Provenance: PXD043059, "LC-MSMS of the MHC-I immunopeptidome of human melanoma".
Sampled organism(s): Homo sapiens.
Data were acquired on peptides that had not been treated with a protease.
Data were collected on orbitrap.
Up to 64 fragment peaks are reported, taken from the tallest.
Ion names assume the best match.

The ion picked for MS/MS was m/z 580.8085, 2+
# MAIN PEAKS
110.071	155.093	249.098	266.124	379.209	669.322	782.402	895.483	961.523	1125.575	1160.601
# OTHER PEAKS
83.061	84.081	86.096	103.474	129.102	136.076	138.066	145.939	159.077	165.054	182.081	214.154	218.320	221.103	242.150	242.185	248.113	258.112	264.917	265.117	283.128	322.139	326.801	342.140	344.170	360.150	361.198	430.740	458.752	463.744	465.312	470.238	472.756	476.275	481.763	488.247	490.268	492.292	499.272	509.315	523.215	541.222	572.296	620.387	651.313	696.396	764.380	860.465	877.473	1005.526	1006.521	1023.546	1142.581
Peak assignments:
* 182.081 = y1
* 283.128 = y2
* 541.222 = y6
* 669.322 = y7
* 782.402 = y8
* 895.483 = y9
* 1023.546 = y10
* 266.124 = b2
* 379.209 = b3
* 492.292 = b4
* 620.387 = b5
* 490.268 = b10++
* 265.117 = y2-H2O
* 322.139 = y3-H2O
* 523.215 = y6-H2O
* 651.313 = y7-H2O
* 877.473 = y9-H2O
* 1005.526 = y10-H2O
* 1006.521 = y10-NH3
* 248.113 = b2-H2O
* 249.098 = b2-NH3
* 361.198 = b3-H2O
* 860.465 = b9-H2O
* 430.740 = b9-H2O++
* 961.523 = b10-H2O
* 572.296 = prec-NH3++
* 1160.601 = prec
* 159.077 = int(GT)
* 214.154 = int(QI-CO)
* 242.150 = int(QI)
* 242.185 = int(LK)
* 84.081 = imm K-NH3
* 86.096 = imm L/I
* 110.071 = imm H
* 136.076 = imm Y
Proposed peptides:
1. HQILKGGSGTY	high, 99%
Mods: none
Precursor mass error: +3.3 ppm
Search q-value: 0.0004
From protein: Melanocyte protein PMEL (PMEL, P40967)
Protein positions: 555-565
Species: Homo sapiens
Neutral mass: 1159.602 Da